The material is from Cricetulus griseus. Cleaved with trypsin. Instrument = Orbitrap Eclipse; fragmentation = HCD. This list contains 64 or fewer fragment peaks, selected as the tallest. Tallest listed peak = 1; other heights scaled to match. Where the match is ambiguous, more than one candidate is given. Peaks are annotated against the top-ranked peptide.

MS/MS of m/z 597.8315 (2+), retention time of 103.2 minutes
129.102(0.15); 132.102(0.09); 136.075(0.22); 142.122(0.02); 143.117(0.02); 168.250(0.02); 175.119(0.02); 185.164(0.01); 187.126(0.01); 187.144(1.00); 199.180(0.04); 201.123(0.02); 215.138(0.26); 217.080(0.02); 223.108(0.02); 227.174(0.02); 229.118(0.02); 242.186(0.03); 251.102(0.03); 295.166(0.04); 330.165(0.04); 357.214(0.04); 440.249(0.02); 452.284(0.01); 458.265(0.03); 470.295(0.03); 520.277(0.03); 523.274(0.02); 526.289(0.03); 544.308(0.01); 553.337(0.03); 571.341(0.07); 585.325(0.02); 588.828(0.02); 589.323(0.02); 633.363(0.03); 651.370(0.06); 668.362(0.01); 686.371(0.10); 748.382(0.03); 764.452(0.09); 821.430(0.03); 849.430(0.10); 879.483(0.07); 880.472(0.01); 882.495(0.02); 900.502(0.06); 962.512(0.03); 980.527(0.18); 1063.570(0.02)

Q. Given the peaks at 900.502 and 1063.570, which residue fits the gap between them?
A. A gap of 163.068 fits tyrosine (Y), residue mass 163.063.

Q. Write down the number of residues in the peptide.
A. Peptide length = 10 residues.

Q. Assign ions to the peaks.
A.
ion	m/z
y1	132.10
y2	295.17
y4	523.27
y5	651.37
y6	764.45
y7	879.48
y7^2	440.25
y8	980.53
b2	215.14
b8	900.50
b9	1063.57
y5-H2O	633.36
y8-H2O	962.51
b5-H2O	526.29
b8-H2O	882.50
a2	187.14
prec-H2O^2	588.83
prec-NH3^2	589.32
int DL-CO	201.12
int TD	217.08
int DL	229.12
int LK	242.19
int LTD	330.17
int DLK	357.21
int DLKL	470.30
int KLDY	520.28
imm Y	136.08

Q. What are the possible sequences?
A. TLTDLKLDYL
Est. probability: 99%

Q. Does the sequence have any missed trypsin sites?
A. Missed cleavage count: 1; located after K6.

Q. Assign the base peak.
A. Ion a2 is the peak at m/z 187.144: the first 2 residues (TL), charge 1+, minus CO.

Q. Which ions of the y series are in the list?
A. y1, y2, y4, y5, y6, y7 and y8.